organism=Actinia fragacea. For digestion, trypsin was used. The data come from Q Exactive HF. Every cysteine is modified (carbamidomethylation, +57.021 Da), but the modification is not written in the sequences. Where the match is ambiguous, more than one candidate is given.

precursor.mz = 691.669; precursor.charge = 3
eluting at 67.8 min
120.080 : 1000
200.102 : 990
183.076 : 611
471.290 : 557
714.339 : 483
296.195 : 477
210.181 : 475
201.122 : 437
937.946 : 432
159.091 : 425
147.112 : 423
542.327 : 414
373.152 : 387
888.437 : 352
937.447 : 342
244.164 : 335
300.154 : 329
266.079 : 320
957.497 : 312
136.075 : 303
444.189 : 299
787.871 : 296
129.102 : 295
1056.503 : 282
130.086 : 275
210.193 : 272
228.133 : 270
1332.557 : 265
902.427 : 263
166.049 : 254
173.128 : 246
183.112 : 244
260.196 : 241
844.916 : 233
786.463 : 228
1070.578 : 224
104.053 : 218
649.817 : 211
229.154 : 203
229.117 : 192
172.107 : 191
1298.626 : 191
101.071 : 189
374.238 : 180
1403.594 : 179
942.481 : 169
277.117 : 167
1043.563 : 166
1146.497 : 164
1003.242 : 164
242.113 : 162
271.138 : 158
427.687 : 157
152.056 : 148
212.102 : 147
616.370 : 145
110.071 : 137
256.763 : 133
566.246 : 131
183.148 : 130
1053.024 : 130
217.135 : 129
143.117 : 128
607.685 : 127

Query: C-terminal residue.
The residue is lysine (K).

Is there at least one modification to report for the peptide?
No modifications to list.

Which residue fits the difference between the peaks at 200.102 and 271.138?
Observed 71.036, residue mass 71.037, matched to alanine (A).

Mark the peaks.
147.112 y1 +K
260.196 y2 +I
374.238 y3 +N
471.290 y4 +P
542.327 y5 +A
1056.503 y9
1298.626 y11 +EL
649.817 y11^2
714.339 y12^2 +E
787.871 y13^2 +F
937.447 y16^2 +ADL
200.102 b2 +AQ
271.138 b3 +A
129.102 y1-H2O
130.086 y1-NH3
183.076 b2-NH3
172.107 a2
300.154 internal ADL
101.071 imm(Q)
110.071 imm(H)
120.080 imm(F)
937.946 y16^2 13C

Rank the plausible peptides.
AQADLFEELDHFDAPNIK (confidence 99%)